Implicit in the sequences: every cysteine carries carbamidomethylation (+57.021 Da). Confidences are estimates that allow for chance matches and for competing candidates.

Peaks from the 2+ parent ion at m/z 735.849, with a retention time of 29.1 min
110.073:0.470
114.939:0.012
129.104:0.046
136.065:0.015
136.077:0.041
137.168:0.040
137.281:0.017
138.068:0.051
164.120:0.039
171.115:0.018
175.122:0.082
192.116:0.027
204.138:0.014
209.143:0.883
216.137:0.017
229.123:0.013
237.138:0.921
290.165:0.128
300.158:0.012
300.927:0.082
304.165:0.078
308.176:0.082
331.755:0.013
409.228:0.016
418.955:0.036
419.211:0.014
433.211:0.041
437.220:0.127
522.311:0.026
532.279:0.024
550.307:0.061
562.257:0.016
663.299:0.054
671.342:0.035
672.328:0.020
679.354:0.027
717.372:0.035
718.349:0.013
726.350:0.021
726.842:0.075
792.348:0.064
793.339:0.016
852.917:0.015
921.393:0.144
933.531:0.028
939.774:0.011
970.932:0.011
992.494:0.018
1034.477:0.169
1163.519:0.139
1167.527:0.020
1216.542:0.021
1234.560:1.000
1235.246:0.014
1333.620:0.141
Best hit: HVAEIEETEEER, 99%
Modified residues: none
Formula: C60H95N17O26
Calculated mass: 1469.6634 Da
Intensity explained: 87%
Backbone bonds with an ion: 11 of 11
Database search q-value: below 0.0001
Observed mass: 1469.683 Da
Order not shown by the fragments: none
Ion assignments:
* 110.07 = H immonium
* 171.12 = internal VA
* 175.12 = y1
* 209.14 = a2
* 237.14 = b2
* 290.17 = b3-H2O
* 300.16 = internal VAE
* 304.17 = y2
* 308.18 = b3
* 409.23 = a4
* 419.21 = b4-H2O
* 433.21 = y3
* 437.22 = b4
* 522.31 = a5
* 550.31 = b5
* 562.26 = y4
* 663.30 = y5
* 679.35 = b6
* 726.84 = parent-H2O²⁺
* 792.35 = y6
* 921.39 = y7
* 1034.48 = y8
* 1163.52 = y9
* 1167.53 = b10
* 1216.54 = y10-H2O
* 1234.56 = y10
* 1333.62 = y11

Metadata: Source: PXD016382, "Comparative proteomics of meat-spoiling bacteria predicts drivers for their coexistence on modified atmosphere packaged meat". Recorded for this sample: material: bacterial cells; medium: meat simulation medium; time: exponential growth phase. Digest: trypsin. Instrument: Q Exactive HF-X, HCD.